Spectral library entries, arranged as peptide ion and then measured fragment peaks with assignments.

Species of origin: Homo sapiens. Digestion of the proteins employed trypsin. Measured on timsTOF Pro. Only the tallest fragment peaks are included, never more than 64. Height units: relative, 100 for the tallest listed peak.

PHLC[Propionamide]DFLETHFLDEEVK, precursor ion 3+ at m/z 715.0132
[236.125, 26]
[260.150, 19]
[348.203, 22] (b3)
[437.151, 21] (int(C[Propionamide]DF))
[452.283, 16]
[508.258, 16]
[514.243, 21]
[532.292, 51]
[543.303, 20]
[559.292, 21]
[559.778, 36]
[575.250, 17]
[575.261, 22]
[578.296, 18]
[581.237, 16]
[584.266, 31]
[609.797, 21]
[613.297, 19]
[632.798, 36] (b10++)
[637.285, 16] (b5)
[638.273, 16]
[655.378, 22]
[657.804, 19]
[661.346, 25]
[661.658, 15]
[666.280, 22]
[666.844, 15]
[682.664, 100] (y16+++)
[691.355, 19]
[693.349, 17]
[709.008, 23] (precursor-H2O+++)
[711.328, 15]
[727.373, 15]
[732.375, 47] (y6)
[732.404, 18]
[734.300, 17]
[743.339, 26]
[754.784, 23]
[771.445, 16]
[784.345, 30] (b6)
[795.920, 21]
[800.377, 17]
[808.765, 15]
[829.443, 16]
[836.881, 36]
[844.948, 16]
[872.374, 17]
[879.447, 38] (y7)
[880.436, 17]
[885.402, 16]
[897.418, 16] (b7)
[898.915, 30]
[900.902, 44]
[901.390, 16]
[935.424, 19]
[949.437, 25] (b15++)
[954.960, 55] (y15++)
[955.475, 20]
[1004.955, 30]
[1016.496, 17] (y8)
[1016.517, 26]
[1023.980, 23]
[1030.467, 27]
[1127.531, 16] (b9)
Match probability: 99%

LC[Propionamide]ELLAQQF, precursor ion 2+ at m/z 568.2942
[242.144, 6]
[247.077, 8]
[257.126, 5]
[259.107, 8]
[262.119, 7]
[276.136, 13] (y2-H2O)
[277.124, 12] (y2-NH3)
[288.136, 5] (b2)
[294.146, 17] (y2)
[304.098, 13]
[305.184, 12]
[312.156, 9]
[326.160, 6]
[340.154, 5]
[341.147, 7]
[342.144, 10]
[359.173, 5]
[383.191, 11]
[387.168, 11]
[388.153, 11]
[390.193, 6]
[399.165, 9] (b3-H2O)
[402.248, 6]
[406.171, 9]
[407.197, 8]
[407.271, 8]
[417.182, 100] (b3)
[418.268, 5]
[427.256, 6] (int(ELLA))
[429.687, 6]
[434.200, 6]
[441.256, 6]
[491.264, 8]
[496.286, 9]
[502.229, 8]
[502.274, 20] (a4)
[504.247, 8]
[512.252, 9] (b4-H2O)
[520.275, 6]
[528.182, 5]
[530.265, 66] (b4)
[578.332, 15]
[601.306, 7]
[609.359, 5]
[615.326, 7]
[615.353, 22] (a5)
[625.350, 6]
[633.399, 6]
[643.351, 35] (b5)
[645.352, 15]
[665.363, 61]
[669.356, 10]
[673.407, 5]
[686.393, 8] (a6)
[714.391, 13] (b6)
[721.463, 5]
[743.396, 5]
[744.437, 11]
[778.446, 48]
[782.398, 15]
[891.531, 28]
[894.480, 17]
[1006.552, 33]
[1007.574, 6]
Match probability: 99%

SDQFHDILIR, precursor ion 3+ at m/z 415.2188
[240.557, 3]
[243.175, 4]
[286.106, 7]
[288.208, 7] (y2)
[327.657, 3]
[328.130, 3]
[336.630, 3]
[342.225, 3]
[342.591, 3]
[345.378, 3]
[350.162, 3]
[353.187, 3]
[355.136, 3]
[357.611, 4]
[360.175, 3]
[383.734, 25] (y6++)
[384.167, 3]
[384.261, 7] (y3-NH3)
[385.253, 5]
[400.164, 3] (int(FHD))
[401.289, 25] (y3)
[406.148, 5]
[445.164, 3]
[457.251, 3]
[457.271, 6] (y7++)
[457.631, 5]
[458.267, 3]
[465.187, 4]
[478.204, 3]
[479.260, 9] (int(HDIL))
[484.201, 3]
[484.273, 4]
[495.266, 6]
[497.345, 3] (y4-NH3)
[511.192, 15]
[511.211, 3]
[512.787, 18] (y8-NH3++)
[514.374, 50] (y4)
[524.354, 3]
[526.284, 5]
[527.203, 3]
[528.221, 4] (int(DQFH))
[529.275, 8]
[531.286, 3]
[531.797, 4]
[534.737, 7]
[539.301, 9]
[579.311, 8]
[585.305, 4]
[599.369, 3]
[602.288, 3]
[612.373, 10] (y5-NH3)
[614.359, 3]
[624.285, 6]
[629.398, 100] (y5)
[644.255, 9]
[730.238, 4]
[730.277, 5] (b6)
[732.372, 4]
[738.372, 3]
[749.426, 3] (y6-NH3)
[766.455, 43] (y6)
[777.441, 4]
[913.518, 18] (y7)
Match probability: 99%